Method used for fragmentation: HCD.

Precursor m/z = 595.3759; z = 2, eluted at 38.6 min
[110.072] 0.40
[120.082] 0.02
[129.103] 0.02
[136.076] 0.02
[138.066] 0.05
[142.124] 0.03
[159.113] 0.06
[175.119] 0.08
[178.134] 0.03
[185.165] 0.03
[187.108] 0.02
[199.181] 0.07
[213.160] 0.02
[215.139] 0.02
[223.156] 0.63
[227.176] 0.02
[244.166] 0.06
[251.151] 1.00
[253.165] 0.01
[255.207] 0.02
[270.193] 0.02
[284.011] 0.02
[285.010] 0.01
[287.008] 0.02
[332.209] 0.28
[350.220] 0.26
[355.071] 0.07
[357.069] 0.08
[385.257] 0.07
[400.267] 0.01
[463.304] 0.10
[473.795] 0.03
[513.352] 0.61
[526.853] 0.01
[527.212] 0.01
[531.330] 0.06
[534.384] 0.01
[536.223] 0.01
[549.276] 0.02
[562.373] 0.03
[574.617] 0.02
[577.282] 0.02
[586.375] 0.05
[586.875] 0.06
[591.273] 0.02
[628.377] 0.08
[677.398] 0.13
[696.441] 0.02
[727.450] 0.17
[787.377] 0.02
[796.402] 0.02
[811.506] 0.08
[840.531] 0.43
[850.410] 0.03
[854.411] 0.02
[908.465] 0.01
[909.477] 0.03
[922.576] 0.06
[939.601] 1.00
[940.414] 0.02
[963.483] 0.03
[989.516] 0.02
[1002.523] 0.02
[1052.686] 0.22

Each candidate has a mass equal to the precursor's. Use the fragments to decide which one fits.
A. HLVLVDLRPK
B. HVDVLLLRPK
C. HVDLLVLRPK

Best fit: A
The counts of b and y ions that match are 14 for A, 7 for B and 7 for C.

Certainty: 0.99
Labelled peaks: 244.166: y2; 400.267: y3; 513.352: y4; 628.377: y5; 727.450: y6; 840.531: y7; 939.601: y8; 1052.686: y9; 251.151: b2; 350.220: b3; 463.304: b4; 562.373: b5; 677.398: b6; 473.795: b8(2+); 129.103: y1-18; 922.576: y8-17; 332.209: b3-18; 223.156: a2; 586.375: parent-18(2+); 185.165: int LV-28; 213.160: int LV; 270.193: int LR; 110.072: imm H; 586.875: parent-18(2+) isotope